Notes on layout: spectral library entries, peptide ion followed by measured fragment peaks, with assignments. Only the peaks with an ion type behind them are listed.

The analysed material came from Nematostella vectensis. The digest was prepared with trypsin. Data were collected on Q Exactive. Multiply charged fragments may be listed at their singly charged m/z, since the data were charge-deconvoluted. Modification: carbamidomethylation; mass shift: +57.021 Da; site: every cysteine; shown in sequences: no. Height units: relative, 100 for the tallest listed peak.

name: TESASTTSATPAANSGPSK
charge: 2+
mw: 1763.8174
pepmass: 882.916
mz: [203.102, 231.098, 242.114, 300.118, 318.129, 331.196, 371.155, 388.219, 389.169, 475.253, 476.198, 589.294, 660.327, 828.422, 929.470, 1000.503, 1087.535, 1188.589, 1376.656]
height: [17, 21, 4, 18, 9, 6, 7, 8, 4, 6, 4, 6, 7, 100, 46, 15, 36, 39, 6]
annotation: ["a2", "b2", "SGP internal", "b3-H2O", "b3", "y3", "b4-H2O", "y4", "b4", "y5", "b5", "y6", "y7", "y9", "y10", "y11", "y12", "y13", "y15"]
Posterior probability: 0.99

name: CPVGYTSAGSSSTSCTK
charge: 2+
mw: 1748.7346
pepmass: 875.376
mz: [129.103, 133.043, 230.095, 248.161, 254.149, 258.091, 357.159, 408.192, 414.181, 495.224, 549.248, 577.247, 596.270, 683.301, 857.362, 866.854, 914.383, 985.430, 1072.462, 1173.507, 1336.564, 1393.580]
height: [5, 17, 7, 5, 6, 22, 100, 9, 20, 21, 15, 4, 5, 8, 4, 5, 32, 7, 43, 49, 6, 25]
annotation: ["y1-H2O", "a1", "a2", "y2", "PVG internal", "b2", "b3", "y3", "b4", "y4", "a5", "b5", "y5", "y6", "y8", "p-NH3^2+", "y9", "y10", "y11", "y12", "y13", "y14"]
Posterior probability: 0.99

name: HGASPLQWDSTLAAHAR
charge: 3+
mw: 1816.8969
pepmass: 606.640
mz: [159.092, 175.120, 195.089, 225.608, 335.146, 353.156, 454.253, 525.292, 563.293, 638.377, 673.343, 691.353, 739.419, 826.452, 941.479, 992.457, 1127.559]
height: [83, 26, 14, 29, 18, 48, 31, 78, 70, 45, 22, 100, 33, 67, 66, 13, 46]
annotation: ["W immonium", "y1", "b2", "b5^2+", "b4-H2O", "b4", "y4", "y5", "b6", "y6", "b7-H2O", "b7", "y7", "y8", "y9", "b9", "y10"]
Posterior probability: 0.99

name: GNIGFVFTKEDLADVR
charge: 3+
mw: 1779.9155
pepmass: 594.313
mz: [155.045, 172.072, 175.119, 177.102, 205.097, 230.150, 257.160, 274.187, 304.166, 325.151, 460.251, 472.217, 523.776, 573.334, 688.361, 817.404, 945.498, 1046.547, 1193.610, 1292.682, 1496.768, 1609.839]
height: [12, 52, 17, 5, 12, 8, 9, 100, 12, 12, 8, 6, 7, 13, 15, 29, 10, 19, 42, 24, 68, 23]
annotation: ["b2-NH3", "b2", "y1", "GF-CO internal", "GF internal", "TK internal", "a3", "y2", "GFV internal", "b4-NH3", "y4", "b5-NH3", "y9^2+", "y5", "y6", "y7", "y8", "y9", "y10", "y11", "y13", "y14"]
Posterior probability: 0.99

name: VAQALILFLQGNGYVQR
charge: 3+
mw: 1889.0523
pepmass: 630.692
mz: [175.120, 298.210, 299.171, 303.174, 402.246, 483.291, 502.302, 565.307, 596.377, 622.329, 709.460, 736.372, 793.392, 856.531, 904.420, 921.453, 1034.537, 1181.608]
height: [21, 8, 15, 9, 16, 17, 6, 10, 17, 21, 13, 16, 100, 11, 20, 54, 17, 8]
annotation: ["y1", "ALI internal", "b3", "y2", "y3", "b5", "LFLQ internal", "y4", "b6", "y5", "b7", "y6", "y7", "b8", "y8-NH3", "y8", "y9", "y10"]
Posterior probability: 0.99

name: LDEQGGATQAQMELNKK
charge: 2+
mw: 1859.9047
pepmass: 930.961
mz: [129.066, 129.102, 147.113, 201.124, 229.118, 230.111, 240.098, 245.077, 258.108, 275.208, 355.125, 357.175, 358.161, 373.134, 389.251, 486.215, 502.334, 631.375, 762.419, 807.891, 873.449, 874.417, 890.473, 922.458, 961.508, 1089.561, 1190.637, 1261.653, 1318.685, 1375.688, 1486.745, 1860.901]
height: [3, 13, 4, 3, 21, 2, 3, 9, 8, 3, 2, 2, 4, 4, 9, 3, 8, 7, 4, 4, 3, 3, 4, 2, 14, 8, 15, 3, 7, 17, 14, 100]
annotation: ["GA internal", "y1-H2O", "y1", "a2", "b2", "TQ internal", "EQ-H2O internal", "DE internal", "EQ internal", "y2", "DEQ-H2O internal", "ELN internal", "b3", "DEQ internal", "y3", "b4", "y4", "y5", "y6", "y15-H2O^2+", "y7-NH3", "y16^2+", "y7", "p-NH3^2+", "y8", "y9", "y10", "y11", "y12", "y13", "y14-NH3", "p"]
Posterior probability: 0.99